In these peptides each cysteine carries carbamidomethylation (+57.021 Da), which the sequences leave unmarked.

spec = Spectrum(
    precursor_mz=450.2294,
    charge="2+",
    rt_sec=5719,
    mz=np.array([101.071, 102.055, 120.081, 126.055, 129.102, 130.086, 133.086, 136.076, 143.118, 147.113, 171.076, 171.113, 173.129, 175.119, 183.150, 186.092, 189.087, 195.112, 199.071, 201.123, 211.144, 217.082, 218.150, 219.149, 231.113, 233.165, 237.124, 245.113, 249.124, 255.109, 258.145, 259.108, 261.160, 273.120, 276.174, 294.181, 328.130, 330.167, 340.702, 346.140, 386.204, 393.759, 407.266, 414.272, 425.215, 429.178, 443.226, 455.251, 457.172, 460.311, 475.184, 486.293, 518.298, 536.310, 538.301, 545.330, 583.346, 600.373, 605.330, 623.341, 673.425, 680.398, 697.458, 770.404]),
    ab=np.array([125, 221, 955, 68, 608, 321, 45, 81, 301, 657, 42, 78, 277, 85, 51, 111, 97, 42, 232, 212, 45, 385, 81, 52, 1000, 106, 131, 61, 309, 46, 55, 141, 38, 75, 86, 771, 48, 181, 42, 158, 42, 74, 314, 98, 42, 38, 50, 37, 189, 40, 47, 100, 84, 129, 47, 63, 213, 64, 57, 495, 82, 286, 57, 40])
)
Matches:
#1 EFSEIFK - 99%
Modified residues: none; Calculated monoisotopic mass: 898.4436 Da; Error: +0.7 ppm; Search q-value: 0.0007; Protein match: ABC transporter domain-containing protein (AXG93_673s1320, A0A176WKS9); Protein's organism: Marchantia polymorpha; Measured neutral mass: 898.444 Da; Order not fixed by the main ion series: none
Identified fragments:
  102.055 a1
  120.081 Imm-F
  129.102 y1-H2O
  130.086 y1-NH3
  147.113 y1
  189.087 int. SE-CO
  199.071 int. SE-H2O
  217.082 int. SE
  233.165 int. IF-CO
  249.124 a2
  259.108 b2-H2O
  261.160 int. IF
  294.181 y2
  330.167 int. SEI
  346.140 b3-H2O
  407.266 y3
  475.184 b4-H2O
  518.298 y4-H2O
  536.310 y4
  605.330 y5-H2O
  623.341 y5
  770.404 y6

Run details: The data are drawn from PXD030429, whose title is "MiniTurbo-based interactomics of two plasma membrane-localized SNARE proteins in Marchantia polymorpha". Sampled organism(s): Marchantia polymorpha. Enzymatic digestion was performed using trypsin. Tandem mass spectra were obtained on Q Exactive by means of HCD fragmentation.